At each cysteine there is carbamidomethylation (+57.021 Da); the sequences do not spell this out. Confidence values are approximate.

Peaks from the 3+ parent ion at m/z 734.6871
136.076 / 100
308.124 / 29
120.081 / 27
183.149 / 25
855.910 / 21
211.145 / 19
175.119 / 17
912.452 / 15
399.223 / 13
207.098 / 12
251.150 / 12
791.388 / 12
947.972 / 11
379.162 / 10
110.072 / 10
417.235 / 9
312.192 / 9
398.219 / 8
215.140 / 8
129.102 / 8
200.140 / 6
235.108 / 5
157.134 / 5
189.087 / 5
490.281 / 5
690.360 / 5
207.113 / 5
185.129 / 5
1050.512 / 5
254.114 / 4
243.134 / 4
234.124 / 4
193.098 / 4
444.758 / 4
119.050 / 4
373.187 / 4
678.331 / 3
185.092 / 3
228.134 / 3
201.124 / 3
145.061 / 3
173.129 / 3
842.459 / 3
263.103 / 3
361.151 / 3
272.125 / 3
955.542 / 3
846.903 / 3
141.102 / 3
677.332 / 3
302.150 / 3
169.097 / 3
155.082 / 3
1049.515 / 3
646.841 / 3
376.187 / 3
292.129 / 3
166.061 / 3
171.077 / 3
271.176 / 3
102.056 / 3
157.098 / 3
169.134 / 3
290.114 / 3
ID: SGYALEDSSGFAERLEAMLR [confident, 99%]
PTMs: none; Calculated mass: 2201.0423 Da; Error: -1.3 ppm; Bond coverage: 10 of 19
Fragment ions:
m/z 136.076: imm(Y)
m/z 308.124: b3
m/z 120.081: imm(F)
m/z 855.910: y15(2+)
m/z 175.119: y1
m/z 912.452: y16(2+)
m/z 791.388: y14(2+)
m/z 947.972: y17(2+)
m/z 379.162: b4
m/z 215.140: internal LE-CO
m/z 235.108: internal YA
m/z 157.134: internal AL-CO
m/z 490.281: y4
m/z 690.360: y12(2+)
m/z 207.113: internal YA-CO
m/z 185.129: internal AL
m/z 243.134: internal LE
m/z 444.758: y7(2+)
m/z 145.061: b2
m/z 361.151: b4-H2O
m/z 846.903: y15-H2O(2+)
m/z 646.841: y11(2+)
m/z 292.129: internal GYA
m/z 271.176: y2-NH3
m/z 102.056: imm(E)
m/z 290.114: b3-H2O

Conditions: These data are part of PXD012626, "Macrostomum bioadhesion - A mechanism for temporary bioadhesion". The sample was sourced from Macrostomum lignano. Sample conditions: strain: DV1. Protease: trypsin. The instrument in this experiment was Q Exactive; ions were fragmented by HCD.